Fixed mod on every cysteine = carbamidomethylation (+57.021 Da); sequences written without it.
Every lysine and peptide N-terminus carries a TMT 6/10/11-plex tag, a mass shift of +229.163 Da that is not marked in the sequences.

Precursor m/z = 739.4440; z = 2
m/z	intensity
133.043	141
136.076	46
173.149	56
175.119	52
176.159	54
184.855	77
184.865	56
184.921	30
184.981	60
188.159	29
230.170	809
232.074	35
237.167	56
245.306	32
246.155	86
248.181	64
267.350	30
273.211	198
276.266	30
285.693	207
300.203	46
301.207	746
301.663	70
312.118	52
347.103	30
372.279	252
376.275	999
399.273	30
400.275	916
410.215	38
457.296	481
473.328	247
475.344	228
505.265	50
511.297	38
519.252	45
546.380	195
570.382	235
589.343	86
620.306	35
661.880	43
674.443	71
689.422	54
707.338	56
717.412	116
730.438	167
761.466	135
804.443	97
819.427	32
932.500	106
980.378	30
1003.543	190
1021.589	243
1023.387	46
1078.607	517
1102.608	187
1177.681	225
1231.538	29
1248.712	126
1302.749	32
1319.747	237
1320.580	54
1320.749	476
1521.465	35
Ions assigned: 376.28: y1 | 475.34: y2 | 546.38: y3 | 674.44: y4 | 761.47: y5 | 1021.59: y7 | 511.30: y7 2+ | 1078.61: y8 | 1177.68: y9 | 589.34: y9 2+ | 301.21: b1 | 400.28: b2 | 457.30: b3 | 717.41: b5 | 804.44: b6 | 932.50: b7 | 1003.54: b8 | 1102.61: b9 | 273.21: a1 | 372.28: a2 | 689.42: a5 | 730.44: prec-H2O 2+ | 136.08: Y immonium | 230.17: tag ion
Top candidate: AVGPYSQAVK
Reliability: secure, 99%
Chemical formula: C62[13C]8H114N14[15N]2O18
Monoisotopic mass: 1476.8706 Da
Error: +1.9 ppm
Matched intensity: 69%
Cleavages seen: 8 of 9
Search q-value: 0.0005
Observed mass: 1476.873 Da
Order not fixed by the main ion series: P4-Y5

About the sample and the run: The biological source of the sample is Oceanidesulfovibrio marinus. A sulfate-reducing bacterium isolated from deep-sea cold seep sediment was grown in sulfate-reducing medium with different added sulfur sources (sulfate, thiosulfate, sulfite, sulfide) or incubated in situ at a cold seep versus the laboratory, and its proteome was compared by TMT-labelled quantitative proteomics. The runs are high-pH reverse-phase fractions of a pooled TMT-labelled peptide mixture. Sample details: run type: fraction series; strain: CS1; material: cells. Cleavage enzyme: trypsin. Fragmentation by HCD; spectra measured on Q Exactive Plus.